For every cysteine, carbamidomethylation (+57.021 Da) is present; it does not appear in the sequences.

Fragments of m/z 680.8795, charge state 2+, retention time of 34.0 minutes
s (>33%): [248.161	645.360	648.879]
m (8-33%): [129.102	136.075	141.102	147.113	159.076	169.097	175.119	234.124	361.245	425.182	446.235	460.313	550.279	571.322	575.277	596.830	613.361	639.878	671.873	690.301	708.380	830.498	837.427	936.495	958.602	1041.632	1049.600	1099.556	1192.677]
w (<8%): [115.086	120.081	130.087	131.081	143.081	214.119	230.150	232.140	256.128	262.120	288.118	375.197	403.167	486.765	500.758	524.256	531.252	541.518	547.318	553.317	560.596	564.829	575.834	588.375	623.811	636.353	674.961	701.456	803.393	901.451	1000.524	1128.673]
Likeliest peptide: APSM[+15.9949]KELQVLTK - near certain
Mods: oxidation on M4 | Precursor error: +0.9 ppm | Intensity explained: 55% | Protein: Xaa-Arg dipeptidase (PM20D2, Q8IYS1) | Location: 277-288 | Species: Homo sapiens
Marked peaks: y1-H2O = 129.102; y1-NH3 = 130.087; a2 = 141.102; y1 = 147.113; b2 = 169.097; y2-H2O = 230.150; y2 = 248.161; b3 = 256.128; y3 = 361.245; b4 = 403.167; y4 = 460.313; b9^2+ = 500.758; b5 = 531.252; y9^2+ = 553.317; y5 = 588.375; y10^2+ = 596.830; y11-CH4SO^2+ = 613.361; y11-H2O^2+ = 636.353; y11^2+ = 645.360; precursor-CH4SO^2+ = 648.879; precursor-H2O^2+ = 671.873; y6 = 701.456; y7 = 830.498; b8 = 901.451; y8 = 958.602; b9 = 1000.524; y9-CH4SO = 1041.632; b10-CH4SO = 1049.600; y10 = 1192.677

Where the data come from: The sample was sourced from Homo sapiens. Digestion enzyme: trypsin. The fragmentation method was HCD.